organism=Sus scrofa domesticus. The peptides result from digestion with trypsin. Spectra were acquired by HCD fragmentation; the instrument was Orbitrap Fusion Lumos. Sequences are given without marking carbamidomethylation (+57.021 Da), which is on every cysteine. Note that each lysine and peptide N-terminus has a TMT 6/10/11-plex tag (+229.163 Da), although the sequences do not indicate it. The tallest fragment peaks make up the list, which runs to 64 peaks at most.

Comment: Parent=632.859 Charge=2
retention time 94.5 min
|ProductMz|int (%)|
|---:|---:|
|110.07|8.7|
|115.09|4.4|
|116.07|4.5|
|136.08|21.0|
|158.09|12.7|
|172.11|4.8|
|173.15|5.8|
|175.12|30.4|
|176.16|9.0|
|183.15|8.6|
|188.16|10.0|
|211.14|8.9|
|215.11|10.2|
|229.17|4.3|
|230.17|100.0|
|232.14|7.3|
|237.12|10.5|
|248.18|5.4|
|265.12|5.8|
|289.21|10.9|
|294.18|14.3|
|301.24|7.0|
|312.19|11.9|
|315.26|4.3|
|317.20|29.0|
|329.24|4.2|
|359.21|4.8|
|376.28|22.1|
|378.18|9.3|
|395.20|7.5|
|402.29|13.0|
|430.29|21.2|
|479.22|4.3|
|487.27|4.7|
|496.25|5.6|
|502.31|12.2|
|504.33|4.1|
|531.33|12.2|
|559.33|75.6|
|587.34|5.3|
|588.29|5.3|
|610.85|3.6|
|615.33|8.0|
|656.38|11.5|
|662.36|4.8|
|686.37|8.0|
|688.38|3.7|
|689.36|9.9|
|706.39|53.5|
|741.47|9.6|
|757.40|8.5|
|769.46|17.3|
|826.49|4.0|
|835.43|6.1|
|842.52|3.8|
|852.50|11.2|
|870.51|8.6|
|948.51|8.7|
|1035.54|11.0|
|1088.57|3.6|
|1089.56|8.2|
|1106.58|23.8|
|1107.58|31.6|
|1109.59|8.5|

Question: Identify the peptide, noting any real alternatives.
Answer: SIEPLTYGR [0.99]

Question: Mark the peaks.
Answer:
136.08 immonium Y
158.09 y1-NH3
175.12 y1
183.15 internal PL-CO
211.14 internal PL
215.11 y2-NH3
230.17 tag ion
232.14 y2
237.12 internal TY-CO
265.12 internal TY
289.21 a1
294.18 internal PLT-H2O
312.19 internal PLT
317.20 b1
378.18 y3-NH3
395.20 y3
402.29 a2
430.29 b2
479.22 y4-NH3
496.25 y4
531.33 a3
559.33 b3
656.38 b4
688.38 y6-H2O
689.36 y6-NH3
706.39 y6
741.47 a5
769.46 b5
835.43 y7
842.52 a6
852.50 b6-H2O
870.51 b6
948.51 y8

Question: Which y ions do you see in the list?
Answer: y1, y2, y3, y4, y6, y7 and y8.

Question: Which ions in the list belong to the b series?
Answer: b1, b2, b3, b4, b5 and b6.